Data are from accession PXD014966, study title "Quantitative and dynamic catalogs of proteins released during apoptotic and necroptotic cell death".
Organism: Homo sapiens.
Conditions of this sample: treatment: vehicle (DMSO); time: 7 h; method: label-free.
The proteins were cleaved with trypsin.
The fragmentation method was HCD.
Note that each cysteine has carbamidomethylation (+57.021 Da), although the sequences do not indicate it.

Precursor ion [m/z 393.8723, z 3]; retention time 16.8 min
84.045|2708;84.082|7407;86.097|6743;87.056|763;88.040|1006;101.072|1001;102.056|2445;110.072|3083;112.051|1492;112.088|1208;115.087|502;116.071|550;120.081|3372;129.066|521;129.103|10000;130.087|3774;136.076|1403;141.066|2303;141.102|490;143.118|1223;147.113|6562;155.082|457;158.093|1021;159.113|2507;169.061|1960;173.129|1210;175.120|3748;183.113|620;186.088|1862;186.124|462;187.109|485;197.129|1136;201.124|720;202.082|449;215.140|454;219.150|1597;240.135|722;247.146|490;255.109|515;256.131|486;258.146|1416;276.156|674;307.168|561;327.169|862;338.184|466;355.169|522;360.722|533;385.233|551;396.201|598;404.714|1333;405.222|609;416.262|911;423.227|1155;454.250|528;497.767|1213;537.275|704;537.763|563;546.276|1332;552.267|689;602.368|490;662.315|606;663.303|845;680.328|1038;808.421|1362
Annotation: [(147.113, "y1 +K"), (276.156, "y2 +E"), (423.227, "y3 +F"), (552.267, "y4 +E"), (680.328, "y5 +Q"), (808.421, "y6 +K"), (404.714, "y6^2"), (454.250, "y7^2 +V"), (497.767, "y8^2 +S"), (186.088, "b2 +AN"), (129.103, "y1-H2O"), (130.087, "y1-NH3"), (258.146, "y2-H2O"), (662.315, "y5-H2O"), (663.303, "y5-NH3"), (396.201, "y6-NH3^2"), (546.276, "y9-NH3^2"), (169.061, "b2-NH3"), (255.109, "b3-H2O"), (158.093, "a2"), (84.045, "imm E-H2O"), (84.082, "imm K-NH3"), (87.056, "imm N"), (101.072, "imm Q"), (102.056, "imm E"), (120.081, "imm F")]
Peptide: ANSVKQEFEK
Match probability: 0.99
Modifications: none; Formula: C51H82N14O18; Theoretical neutral mass: 1178.5932 Da; Intensity explained: 57%; Cleavages seen: 8 of 9; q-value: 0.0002; From protein: Cullin-associated NEDD8-dissociated protein 1 (CAND1, Q86VP6); Taxon: Homo sapiens; Neutral mass: 1178.595 Da; Order not shown by the fragments: A1-N2